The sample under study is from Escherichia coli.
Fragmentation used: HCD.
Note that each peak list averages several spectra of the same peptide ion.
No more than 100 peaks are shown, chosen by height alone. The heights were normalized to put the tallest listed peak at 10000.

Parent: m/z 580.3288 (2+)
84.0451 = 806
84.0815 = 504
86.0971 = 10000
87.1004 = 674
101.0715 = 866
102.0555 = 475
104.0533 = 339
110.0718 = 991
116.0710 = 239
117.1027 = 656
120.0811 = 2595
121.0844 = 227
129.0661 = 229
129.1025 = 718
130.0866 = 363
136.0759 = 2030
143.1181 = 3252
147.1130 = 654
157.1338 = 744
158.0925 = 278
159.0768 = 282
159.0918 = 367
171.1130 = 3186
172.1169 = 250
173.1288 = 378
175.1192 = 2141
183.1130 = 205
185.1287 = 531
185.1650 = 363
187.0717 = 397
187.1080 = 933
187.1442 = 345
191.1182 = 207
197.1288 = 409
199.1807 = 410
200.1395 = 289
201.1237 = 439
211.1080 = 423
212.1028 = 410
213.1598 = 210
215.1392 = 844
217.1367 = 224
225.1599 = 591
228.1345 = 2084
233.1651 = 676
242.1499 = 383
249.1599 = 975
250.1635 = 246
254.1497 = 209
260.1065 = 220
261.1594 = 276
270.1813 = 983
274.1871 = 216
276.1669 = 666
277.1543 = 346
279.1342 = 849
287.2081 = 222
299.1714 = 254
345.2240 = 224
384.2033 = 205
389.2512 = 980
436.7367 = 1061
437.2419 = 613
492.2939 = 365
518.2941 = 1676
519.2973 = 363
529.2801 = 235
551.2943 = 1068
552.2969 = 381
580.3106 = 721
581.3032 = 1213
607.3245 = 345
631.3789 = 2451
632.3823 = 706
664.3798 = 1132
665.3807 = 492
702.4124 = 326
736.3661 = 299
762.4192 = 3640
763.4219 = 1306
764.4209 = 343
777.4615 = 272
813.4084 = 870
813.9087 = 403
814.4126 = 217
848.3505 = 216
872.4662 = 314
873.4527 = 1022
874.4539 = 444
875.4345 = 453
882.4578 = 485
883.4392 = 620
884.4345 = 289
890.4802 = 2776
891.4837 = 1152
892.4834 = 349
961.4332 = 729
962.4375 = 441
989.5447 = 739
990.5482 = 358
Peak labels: y1 +R at 175.1192; y2 +T at 276.1669; y3 +L at 389.2512; y4 +E at 518.2941; y5 +I at 631.3789; y6 +M at 762.4192; y7 +Q at 890.4802; y8 +V at 989.5447; b2 +GL at 171.1130; b3 +V at 270.1813; b5 +QM at 529.2801; y1-NH3 at 158.0925; y7-H2O at 872.4662; y7-NH3 at 873.4527; y7-H2O++ at 436.7367; a2 at 143.1181; int(LV-CO) at 185.1650; int(LT-CO) at 187.1442; int(LT-H2O) at 197.1288; int(VQ-CO) at 200.1395; int(LV) at 213.1598; int(LT) at 215.1392; int(VQ) at 228.1345; int(QM) at 260.1065; immonium E-H2O at 84.0451; immonium L/I at 86.0971; immonium Q at 101.0715; immonium E at 102.0555; immonium M at 104.0533; immonium L/I 13C at 87.1004; b2 13C at 172.1169; y7-H2O++ 13C at 437.2419; y4 13C at 519.2973; y5 13C at 632.3823; y6 13C at 763.4219; y6 13C2 at 764.4209; y7-NH3 13C at 874.4539; y7 13C at 891.4837; y7 13C2 at 892.4834; y8 13C at 990.5482
Suggested sequence: GLVQMIELTR, probability 99%
PTMs: none
Calculated mass: 1158.6431 Da
Order taken from the database: G1-L2